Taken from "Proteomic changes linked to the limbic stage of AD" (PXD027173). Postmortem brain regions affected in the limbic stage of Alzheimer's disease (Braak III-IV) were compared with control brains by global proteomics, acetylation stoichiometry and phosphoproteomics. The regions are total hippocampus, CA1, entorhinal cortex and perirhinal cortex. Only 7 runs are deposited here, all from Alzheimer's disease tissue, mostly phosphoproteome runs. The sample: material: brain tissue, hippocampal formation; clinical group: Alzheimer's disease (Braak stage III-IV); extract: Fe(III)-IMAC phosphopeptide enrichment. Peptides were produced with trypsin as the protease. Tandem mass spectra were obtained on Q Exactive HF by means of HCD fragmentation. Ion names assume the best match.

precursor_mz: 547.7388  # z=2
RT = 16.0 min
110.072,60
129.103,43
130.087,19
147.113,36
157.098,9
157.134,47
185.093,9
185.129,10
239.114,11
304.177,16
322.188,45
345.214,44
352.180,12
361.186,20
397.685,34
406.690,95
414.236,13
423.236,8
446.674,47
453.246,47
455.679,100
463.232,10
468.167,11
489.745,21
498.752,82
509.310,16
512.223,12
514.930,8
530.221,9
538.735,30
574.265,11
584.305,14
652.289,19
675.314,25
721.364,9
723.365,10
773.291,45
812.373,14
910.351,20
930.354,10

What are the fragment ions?
y1 (147.113), y3 (345.214), y6 (773.291), y7 (910.351), y7(2+) (455.679), y8(2+) (512.223), b2 (185.129), b3 (322.188), b4 (423.236), y1-H2O (129.103), y1-NH3 (130.087), y4-H3PO4 (414.236), y5-H3PO4 (574.265), y6-H3PO4 (675.314), y7-H3PO4 (812.373), y7-H3PO4(2+) (406.690), y7-H2O(2+) (446.674), y8-H3PO4(2+) (463.232), b3-H2O (304.177), b6-H3PO4 (652.289), b8-H2O (930.354), a2 (157.134), precursor-H3PO4(2+) (498.752), precursor-H2O(2+) (538.735), internal HT (239.114), immonium H (110.072)

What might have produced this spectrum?
ALHTC(+57.02)S(+79.97)PTK
How sure: firm
Other candidates: none

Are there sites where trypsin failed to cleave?
No site was missed.

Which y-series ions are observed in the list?
y1, y3, y6, y7 and y8.